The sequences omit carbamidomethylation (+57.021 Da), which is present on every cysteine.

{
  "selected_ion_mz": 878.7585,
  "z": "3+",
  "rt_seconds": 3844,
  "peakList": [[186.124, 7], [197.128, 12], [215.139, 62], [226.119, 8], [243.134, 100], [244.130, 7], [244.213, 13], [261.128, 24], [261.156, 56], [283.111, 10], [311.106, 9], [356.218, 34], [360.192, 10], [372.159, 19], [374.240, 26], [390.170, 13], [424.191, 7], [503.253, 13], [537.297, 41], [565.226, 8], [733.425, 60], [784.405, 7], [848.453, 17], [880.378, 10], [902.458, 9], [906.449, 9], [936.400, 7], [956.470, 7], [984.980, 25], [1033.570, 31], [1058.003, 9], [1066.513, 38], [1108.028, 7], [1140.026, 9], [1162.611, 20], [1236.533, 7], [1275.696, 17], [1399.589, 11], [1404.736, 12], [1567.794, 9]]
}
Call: IELM[Oxidation]YGTNEYELEGKDPVYINK
Certainty: firm
Chemical formula: C118H180N26O40S
Theoretical neutral mass: 2633.2571 Da
Error: -1.3 ppm
Bond coverage: 15 of 21
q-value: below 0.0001
Protein match: Protein transport protein Sec24, putative (EHI_048310, A0A8U0WPL7)
Position in protein: 254-275
Taxon: Entamoeba histolytica
Precursor neutral mass: 2633.254 Da
Peak annotations: 186.124 [int. GK] | 197.128 [int. PV] | 215.139 [a2] | 243.134 [b2] | 244.130 [y2-NH3] | 261.128 [int. LM[Oxidation]] | 261.156 [y2] | 283.111 [int. M[Oxidation]Y-CO] | 311.106 [int. M[Oxidation]Y] | 356.218 [b3] | 360.192 [int. PVY] | 372.159 [int. ELM[Oxidation]-H2O] | 374.240 [y3] | 390.170 [int. ELM[Oxidation]] | 424.191 [int. LM[Oxidation]Y] | 503.253 [b4] | 537.297 [y4] | 733.425 [y6] | 784.405 [y13 2+] | 848.453 [y7] | 956.470 [y16 2+] | 984.980 [y17 2+] | 1033.570 [y9] | 1058.003 [y18-NH3 2+] | 1066.513 [y18 2+] | 1108.028 [y19-CH4SO 2+] | 1140.026 [y19 2+] | 1162.611 [y10] | 1275.696 [y11] | 1404.736 [y12] | 1567.794 [y13]

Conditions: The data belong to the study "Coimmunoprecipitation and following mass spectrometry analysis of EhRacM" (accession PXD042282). Biological source: Entamoeba histolytica HM-1:IMSS. Sample conditions: strain: HM-1:IMSS; material: trophozoites; genotype: HA-EhRacM overexpression; treatment: DSP crosslinking; medium: BIS medium; extract: anti-HA co-immunoprecipitation eluate. The digestion used trypsin. For these measurements the instrument was Orbitrap Fusion Lumos.